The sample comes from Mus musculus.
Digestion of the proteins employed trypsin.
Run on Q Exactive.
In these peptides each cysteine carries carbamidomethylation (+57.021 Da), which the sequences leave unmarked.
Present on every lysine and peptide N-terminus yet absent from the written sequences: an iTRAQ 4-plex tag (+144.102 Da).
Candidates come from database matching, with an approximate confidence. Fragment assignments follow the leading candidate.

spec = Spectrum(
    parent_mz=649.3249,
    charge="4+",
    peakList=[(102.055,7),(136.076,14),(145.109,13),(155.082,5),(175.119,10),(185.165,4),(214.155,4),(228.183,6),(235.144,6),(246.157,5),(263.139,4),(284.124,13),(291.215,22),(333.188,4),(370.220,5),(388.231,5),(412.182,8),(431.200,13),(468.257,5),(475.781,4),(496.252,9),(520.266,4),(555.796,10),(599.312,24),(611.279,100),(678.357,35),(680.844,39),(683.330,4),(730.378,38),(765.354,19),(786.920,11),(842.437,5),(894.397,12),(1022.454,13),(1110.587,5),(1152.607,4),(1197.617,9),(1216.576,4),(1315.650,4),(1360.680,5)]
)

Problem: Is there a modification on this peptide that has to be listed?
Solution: Modifications to report: none.

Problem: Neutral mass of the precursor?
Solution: That works out to 2593.270 Da: (m/z − 1.00728) × 4.

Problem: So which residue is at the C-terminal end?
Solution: Residue: arginine (R).

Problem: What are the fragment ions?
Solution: b4 = 611.279 | y10^2 = 680.844 | y11^2 = 730.378 | y6 = 678.357 | y9^2 = 599.312 | b6 = 765.354 | immonium Y = 136.076 | b8 = 1022.454 | intact tag = 145.109 | PGE internal = 284.124 | b7 = 894.397 | y12^2 = 786.920 | y1 = 175.119 | y8^2 = 555.796 | y9 = 1197.617 | b3 = 496.252 | PGEQ internal = 412.182 | immonium E = 102.055 | VY-CO internal = 235.144 | a3 = 468.257 | y8 = 1110.587 | PG internal = 155.082 | y10 = 1360.680 | b1 = 246.157 | y13-NH3^2 = 842.437 | YSCK internal = 683.330 | VY internal = 263.139 | y7^2 = 475.781 | SCK internal = 520.266 | b2 = 333.188

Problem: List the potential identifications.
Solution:
  TSYDPGEQIVYSCKPGYVSR	firm

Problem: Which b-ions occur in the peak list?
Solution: b1, b2, b3, b4, b6, b7 and b8.

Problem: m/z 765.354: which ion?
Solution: The ion b6 gives the peak at m/z 765.354; it corresponds to the first 6 residues (TSYDPG), charge 1+.

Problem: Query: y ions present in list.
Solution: y1, y6, y7, y8, y9, y10, y11 and y12.